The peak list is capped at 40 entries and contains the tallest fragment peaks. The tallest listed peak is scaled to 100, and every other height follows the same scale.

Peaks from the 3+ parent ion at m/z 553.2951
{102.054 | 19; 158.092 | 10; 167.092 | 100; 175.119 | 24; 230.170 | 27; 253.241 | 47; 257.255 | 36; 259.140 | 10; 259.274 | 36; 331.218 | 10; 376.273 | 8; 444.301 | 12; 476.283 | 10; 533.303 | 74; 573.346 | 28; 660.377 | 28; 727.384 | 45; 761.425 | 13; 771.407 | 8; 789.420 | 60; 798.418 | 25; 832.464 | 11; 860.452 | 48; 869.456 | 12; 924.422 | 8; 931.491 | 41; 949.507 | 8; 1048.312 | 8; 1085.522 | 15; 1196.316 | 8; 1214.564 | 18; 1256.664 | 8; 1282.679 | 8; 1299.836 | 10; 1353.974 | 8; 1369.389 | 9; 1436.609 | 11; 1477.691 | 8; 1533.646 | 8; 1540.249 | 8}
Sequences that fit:
1) (tmt)-TIESEAAH(cam)GTVTR (90%)
PTMs: a TMT 6/10/11-plex tag on the N-terminus and carbamidomethylation on H8 | Molecular formula: C66[13C]4H117N20[15N]O25 | Precursor error: +0.0 ppm | Cleavages seen: 10 of 12 | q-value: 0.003 | Measured neutral mass: 1656.863 Da | Order not fixed by the main ion series: T10-T12
Assigned peaks: 175.12 -> y1, 476.28 -> y4, 533.30 -> y5, 727.38 -> y6, 798.42 -> y7, 869.46 -> y8, 1085.52 -> y10, 1214.56 -> y11, 331.22 -> b1, 444.30 -> b2, 573.35 -> b3, 660.38 -> b4, 789.42 -> b5, 860.45 -> b6, 931.49 -> b7, 158.09 -> y1-17, 259.14 -> y2-17, 771.41 -> b5-18, 761.43 -> a5, 832.46 -> a6, 102.05 -> imm(E), 230.17 -> intact tag

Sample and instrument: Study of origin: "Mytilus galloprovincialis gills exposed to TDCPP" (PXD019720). The sample is from Mytilus galloprovincialis. Experimental condition: run type: fraction series; material: gills; mixed conditions: control, solvent control (acetone) and TDCPP 10 µg/L at 7 and 28 days; extract: high pH reversed-phase peptide fraction; fraction: fraction 1. Proteins were subjected to digestion with trypsin. Run on LTQ Orbitrap Elite.